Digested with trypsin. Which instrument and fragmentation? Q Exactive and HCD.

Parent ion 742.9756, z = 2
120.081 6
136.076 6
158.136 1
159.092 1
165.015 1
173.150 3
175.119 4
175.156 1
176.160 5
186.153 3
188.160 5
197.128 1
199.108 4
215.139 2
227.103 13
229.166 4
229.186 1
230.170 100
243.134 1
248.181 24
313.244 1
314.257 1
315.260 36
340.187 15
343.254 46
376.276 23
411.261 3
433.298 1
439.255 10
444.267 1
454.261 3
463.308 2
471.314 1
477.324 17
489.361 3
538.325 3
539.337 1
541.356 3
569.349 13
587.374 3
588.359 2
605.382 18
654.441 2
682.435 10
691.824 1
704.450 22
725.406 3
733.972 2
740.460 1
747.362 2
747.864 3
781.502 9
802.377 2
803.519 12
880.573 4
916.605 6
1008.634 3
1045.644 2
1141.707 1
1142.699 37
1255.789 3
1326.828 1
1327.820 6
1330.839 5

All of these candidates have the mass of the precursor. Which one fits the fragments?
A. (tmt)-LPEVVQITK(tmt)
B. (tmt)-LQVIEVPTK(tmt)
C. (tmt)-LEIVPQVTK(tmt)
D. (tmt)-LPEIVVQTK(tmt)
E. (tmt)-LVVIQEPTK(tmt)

Candidate D. Counting the matched b and y ions gives 8 for A, 6 for B, 7 for C, 14 for D and 5 for E.

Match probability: 99%
Annotated peaks: 230.170 = intact tag, 343.254 = b1, 1142.699 = y8, 315.260 = a1, 376.276 = y1, 704.450 = y4, 605.382 = y3, 477.324 = y2, 340.187 = PEI internal, 227.103 = PE internal, 569.349 = b3, 803.519 = y5, 682.435 = b4, 439.255 = PEIV internal, 781.502 = b5, 916.605 = y6, 880.573 = b6, 199.108 = PE-CO internal, 541.356 = a3, 1008.634 = b7, 587.374 = y3-H2O, 538.325 = PEIVV internal, 588.359 = y3-NH3, 215.139 = EI-CO internal, 654.441 = a4, 733.972 = precursor-H2O++, 1045.644 = y7, 243.134 = EI internal